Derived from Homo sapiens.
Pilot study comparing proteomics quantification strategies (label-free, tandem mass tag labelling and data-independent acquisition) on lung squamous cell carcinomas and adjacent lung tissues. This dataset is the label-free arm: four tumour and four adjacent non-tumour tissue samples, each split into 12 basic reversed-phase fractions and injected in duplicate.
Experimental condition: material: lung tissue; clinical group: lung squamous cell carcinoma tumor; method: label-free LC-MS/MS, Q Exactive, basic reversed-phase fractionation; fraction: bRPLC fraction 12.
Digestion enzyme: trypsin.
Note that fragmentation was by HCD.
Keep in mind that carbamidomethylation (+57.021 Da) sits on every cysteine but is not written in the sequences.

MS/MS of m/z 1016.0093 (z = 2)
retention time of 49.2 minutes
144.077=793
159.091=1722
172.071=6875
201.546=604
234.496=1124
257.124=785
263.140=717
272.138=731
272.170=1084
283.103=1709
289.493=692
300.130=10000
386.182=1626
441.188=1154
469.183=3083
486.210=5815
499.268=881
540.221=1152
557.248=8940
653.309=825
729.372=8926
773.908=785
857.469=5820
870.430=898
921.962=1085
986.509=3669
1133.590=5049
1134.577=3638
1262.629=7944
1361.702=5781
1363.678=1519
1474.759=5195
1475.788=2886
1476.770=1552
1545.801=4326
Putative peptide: (carb)-QQWALVEFEKPVTCPR
Match probability: 0.99
Monoisotopic mass: 2030.0044 Da; Error: -0.2 ppm; Share of listed intensity explained: 85%; Bonds covered: 11 of 15; Source protein: Selenocysteine-specific elongation factor (EEFSEC, P57772); Location: 409-424; Protein's organism: Homo sapiens; Order not fixed by the main ion series: P11-C14, P15-R16
Matched peaks:
a1 144.077
imm. W 159.091
b1 172.071
a2 272.138
y2 272.170
b2-NH3 283.103
b2 300.130
int. QWA 386.182
b3-NH3 469.183
b3 486.210
int. QWAL 499.268
b4-NH3 540.221
b4 557.248
b5-NH3 653.309
y6 729.372
y7 857.469
y15-NH3++ 921.962
y8 986.509
y9 1133.590
y10 1262.629
y11 1361.702
y12 1474.759
y13 1545.801